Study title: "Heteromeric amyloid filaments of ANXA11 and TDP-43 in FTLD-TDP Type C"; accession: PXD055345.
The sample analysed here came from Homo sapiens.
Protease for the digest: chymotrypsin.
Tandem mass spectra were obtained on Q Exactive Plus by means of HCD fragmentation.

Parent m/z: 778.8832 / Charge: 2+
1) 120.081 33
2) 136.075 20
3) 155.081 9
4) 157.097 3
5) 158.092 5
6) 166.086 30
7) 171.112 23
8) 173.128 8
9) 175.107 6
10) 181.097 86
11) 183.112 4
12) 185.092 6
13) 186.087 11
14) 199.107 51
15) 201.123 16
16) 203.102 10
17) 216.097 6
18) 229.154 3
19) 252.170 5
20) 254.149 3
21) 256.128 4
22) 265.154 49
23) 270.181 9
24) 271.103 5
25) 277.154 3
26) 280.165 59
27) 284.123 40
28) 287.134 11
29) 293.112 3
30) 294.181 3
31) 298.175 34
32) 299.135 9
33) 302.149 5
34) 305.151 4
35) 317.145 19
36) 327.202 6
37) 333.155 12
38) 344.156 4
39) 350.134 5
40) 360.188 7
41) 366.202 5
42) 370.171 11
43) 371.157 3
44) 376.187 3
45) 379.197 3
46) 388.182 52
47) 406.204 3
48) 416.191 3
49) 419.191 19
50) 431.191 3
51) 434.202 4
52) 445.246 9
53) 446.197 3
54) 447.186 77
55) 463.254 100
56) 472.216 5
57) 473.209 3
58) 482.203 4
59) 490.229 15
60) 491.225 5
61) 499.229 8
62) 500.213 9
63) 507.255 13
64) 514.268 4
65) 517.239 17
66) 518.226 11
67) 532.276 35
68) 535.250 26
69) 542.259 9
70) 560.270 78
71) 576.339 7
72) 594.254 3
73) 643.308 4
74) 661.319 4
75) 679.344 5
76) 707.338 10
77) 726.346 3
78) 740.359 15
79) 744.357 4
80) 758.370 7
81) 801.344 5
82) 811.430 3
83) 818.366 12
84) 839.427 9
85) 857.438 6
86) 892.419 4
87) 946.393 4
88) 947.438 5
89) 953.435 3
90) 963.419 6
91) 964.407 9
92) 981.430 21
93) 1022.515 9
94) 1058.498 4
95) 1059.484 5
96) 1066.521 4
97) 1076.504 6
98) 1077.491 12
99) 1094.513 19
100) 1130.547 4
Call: TTNAFPGEYIPTVF
P(correct): 0.99
Mods: none | Bonds covered: 10 of 13 | Order taken from the database: P6-E8
Assigned peaks: 463.254 y4 | 560.270 int. PGEYI | 447.186 int. PGEY | 280.165 int. PTV-18 | 388.182 b4 | 265.154 y2 | 284.123 int. PGE | 298.175 int. PTV | 120.081 imm F | 166.086 y1 | 535.250 b5 | 981.430 b9 | 136.075 imm Y | 1094.513 b10 | 317.145 b3 | 517.239 b5-18 | 507.255 a5 | 333.155 int. NAF | 1077.491 b10-17 | 818.366 b8 | 287.134 int. TNA | 370.171 b4-18 | 518.226 b5-17 | 203.102 b2 | 964.407 b9-17 | 299.135 b3-18 | 445.246 y4-18 | 1022.515 y9 | 360.188 a4 | 576.339 y5 | 175.107 a2 | 185.092 b2-18 | 1076.504 b10-18 | 963.419 b9-18 | 366.202 y3 | 302.149 int. FPG | 801.344 b8-17 | 350.134 int. GEY | 1066.521 a10 | 434.202 int. TNAF | 431.191 int. FPGE | 371.157 b4-17 | 953.435 a9